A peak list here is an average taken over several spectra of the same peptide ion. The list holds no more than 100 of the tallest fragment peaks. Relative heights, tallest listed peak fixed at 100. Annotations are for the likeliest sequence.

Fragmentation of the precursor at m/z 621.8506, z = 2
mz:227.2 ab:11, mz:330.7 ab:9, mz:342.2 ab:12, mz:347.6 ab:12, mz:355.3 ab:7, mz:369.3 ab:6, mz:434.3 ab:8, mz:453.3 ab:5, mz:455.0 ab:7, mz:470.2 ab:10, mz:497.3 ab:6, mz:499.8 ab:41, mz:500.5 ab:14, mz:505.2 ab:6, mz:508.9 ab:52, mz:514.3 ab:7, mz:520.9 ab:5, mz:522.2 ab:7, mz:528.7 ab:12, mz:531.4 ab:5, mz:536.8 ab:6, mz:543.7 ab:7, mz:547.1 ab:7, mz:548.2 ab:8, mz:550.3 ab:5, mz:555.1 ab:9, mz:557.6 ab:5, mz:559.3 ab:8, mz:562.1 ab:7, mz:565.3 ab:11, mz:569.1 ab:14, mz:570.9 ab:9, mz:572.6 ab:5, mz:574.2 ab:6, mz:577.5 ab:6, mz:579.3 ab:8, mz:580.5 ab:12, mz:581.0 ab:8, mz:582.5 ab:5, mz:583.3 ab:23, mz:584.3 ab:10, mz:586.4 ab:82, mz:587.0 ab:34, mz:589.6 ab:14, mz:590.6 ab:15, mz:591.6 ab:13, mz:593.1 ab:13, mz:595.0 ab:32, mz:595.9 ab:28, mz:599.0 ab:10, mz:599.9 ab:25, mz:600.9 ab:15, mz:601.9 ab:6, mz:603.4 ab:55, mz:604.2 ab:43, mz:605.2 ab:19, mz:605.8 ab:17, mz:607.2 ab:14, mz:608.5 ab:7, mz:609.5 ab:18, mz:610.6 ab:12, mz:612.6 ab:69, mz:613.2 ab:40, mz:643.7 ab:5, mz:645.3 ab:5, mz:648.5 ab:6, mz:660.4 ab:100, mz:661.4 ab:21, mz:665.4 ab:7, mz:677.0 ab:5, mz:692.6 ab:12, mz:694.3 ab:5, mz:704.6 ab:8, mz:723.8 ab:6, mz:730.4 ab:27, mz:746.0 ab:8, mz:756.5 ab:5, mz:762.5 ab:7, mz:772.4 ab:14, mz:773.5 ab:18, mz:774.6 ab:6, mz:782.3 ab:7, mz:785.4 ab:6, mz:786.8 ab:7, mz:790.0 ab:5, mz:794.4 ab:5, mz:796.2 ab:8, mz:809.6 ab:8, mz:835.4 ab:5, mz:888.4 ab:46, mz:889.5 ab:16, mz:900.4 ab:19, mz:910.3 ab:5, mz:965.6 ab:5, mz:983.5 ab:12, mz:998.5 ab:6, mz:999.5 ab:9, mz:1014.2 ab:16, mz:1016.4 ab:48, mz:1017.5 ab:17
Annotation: {"434.3": "y4", "660.4": "y6 +PE", "330.7": "y6(2+)", "773.5": "y7 +L", "888.4": "y8 +D", "1016.4": "y9 +Q", "508.9": "y9(2+)", "227.2": "b2 +IL", "355.3": "b3 +Q", "470.2": "b4 +D", "583.3": "b5 +L", "809.6": "b7 +PE", "983.5": "b9 +SS", "998.5": "y9-H2O", "999.5": "y9-NH3", "453.3": "b4-NH3", "965.6": "b9-H2O", "565.3": "b5-H2O or y10(2+)", "612.6": "precursor-H2O(2+)", "584.3": "b5 13C", "661.4": "y6 13C", "774.6": "y7 13C", "889.5": "y8 13C", "1017.5": "y9 13C"}
Peptide: ILQDLPESSLK
Confidence in the match: 99%
PTMs: none
Formula: C55H95N13O19
Monoisotopic mass: 1241.6867 Da
Share of listed intensity explained: 35%
Cleavages seen: 6 of 10
Species: Schizosaccharomyces pombe

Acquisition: The biological material was derived from Schizosaccharomyces pombe. Fragmentation was done with CID. Fragment tolerance: 0.5 m/z.